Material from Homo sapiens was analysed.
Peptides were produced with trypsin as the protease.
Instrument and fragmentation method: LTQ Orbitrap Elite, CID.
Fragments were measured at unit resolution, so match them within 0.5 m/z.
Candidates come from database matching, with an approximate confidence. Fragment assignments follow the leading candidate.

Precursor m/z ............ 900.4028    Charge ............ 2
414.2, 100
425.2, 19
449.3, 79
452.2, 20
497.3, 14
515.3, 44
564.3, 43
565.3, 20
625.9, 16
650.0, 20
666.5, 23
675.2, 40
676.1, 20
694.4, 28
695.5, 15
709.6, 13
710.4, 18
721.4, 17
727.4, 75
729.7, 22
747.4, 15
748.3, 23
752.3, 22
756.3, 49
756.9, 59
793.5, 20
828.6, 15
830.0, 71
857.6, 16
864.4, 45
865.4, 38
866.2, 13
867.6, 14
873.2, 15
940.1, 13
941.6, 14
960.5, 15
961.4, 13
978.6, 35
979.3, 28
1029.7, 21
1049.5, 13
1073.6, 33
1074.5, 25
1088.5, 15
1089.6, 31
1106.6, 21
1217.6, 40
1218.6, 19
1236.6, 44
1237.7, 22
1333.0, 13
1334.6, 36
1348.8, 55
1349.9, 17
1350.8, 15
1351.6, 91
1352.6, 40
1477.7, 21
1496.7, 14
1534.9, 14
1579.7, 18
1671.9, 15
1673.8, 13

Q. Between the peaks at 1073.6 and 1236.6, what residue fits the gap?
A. The gap equals 163.0 and corresponds to tyrosine (Y), which has a residue mass of 163.1.

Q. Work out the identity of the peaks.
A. {"449.3": "y5", "564.3": "y6", "727.4": "y7", "864.4": "y8", "978.6": "y9", "1106.6": "y10", "1348.8": "y12", "675.2": "y12²⁺", "756.3": "y13²⁺", "830.0": "y14²⁺", "452.2": "b3", "694.4": "b5", "1073.6": "b8", "1236.6": "b9", "1351.6": "b10", "960.5": "y9-H2O", "1217.6": "y11-NH3", "747.4": "y13-H2O²⁺", "1334.6": "b10-NH3", "1477.7": "b12-H2O", "1579.7": "b13-NH3", "565.3": "y6+i", "695.5": "b5+i", "1074.5": "b8+i", "1237.7": "b9+i", "1349.9": "y12+i", "1352.6": "b10+i"}

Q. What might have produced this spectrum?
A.
- [Formyl]-IFYNQQNHYDGSTGK: 90%

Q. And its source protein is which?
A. Adiponectin (ADIPOQ, Q15848), residues 135 to 149.